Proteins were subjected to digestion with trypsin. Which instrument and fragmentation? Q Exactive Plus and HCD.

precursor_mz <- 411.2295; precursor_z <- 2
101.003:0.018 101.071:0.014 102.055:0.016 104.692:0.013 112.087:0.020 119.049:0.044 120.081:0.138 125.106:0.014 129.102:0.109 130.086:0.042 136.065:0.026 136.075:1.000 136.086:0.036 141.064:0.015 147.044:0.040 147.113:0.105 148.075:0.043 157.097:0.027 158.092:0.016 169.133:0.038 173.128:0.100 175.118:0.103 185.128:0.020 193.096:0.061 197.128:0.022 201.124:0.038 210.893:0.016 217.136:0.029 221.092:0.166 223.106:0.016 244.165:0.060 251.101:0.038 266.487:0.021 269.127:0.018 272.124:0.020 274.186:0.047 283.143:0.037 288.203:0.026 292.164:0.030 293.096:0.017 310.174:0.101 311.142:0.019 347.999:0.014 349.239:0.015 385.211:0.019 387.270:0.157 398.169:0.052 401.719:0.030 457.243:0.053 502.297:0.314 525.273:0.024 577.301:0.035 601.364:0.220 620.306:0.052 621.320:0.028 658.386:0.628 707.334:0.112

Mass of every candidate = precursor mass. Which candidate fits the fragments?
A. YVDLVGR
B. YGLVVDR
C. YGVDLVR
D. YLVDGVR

C, namely YGVDLVR.

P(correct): 99%
Assignments:
112.087	imm(R-17)
129.102	int. GV-28
136.075	imm(Y)
157.097	int. GV
158.092	y1-17
175.118	y1
193.096	a2
221.092	b2
272.124	int. GVD
274.186	y2
292.164	a3
387.270	y3
502.297	y4
601.364	y5
658.386	y6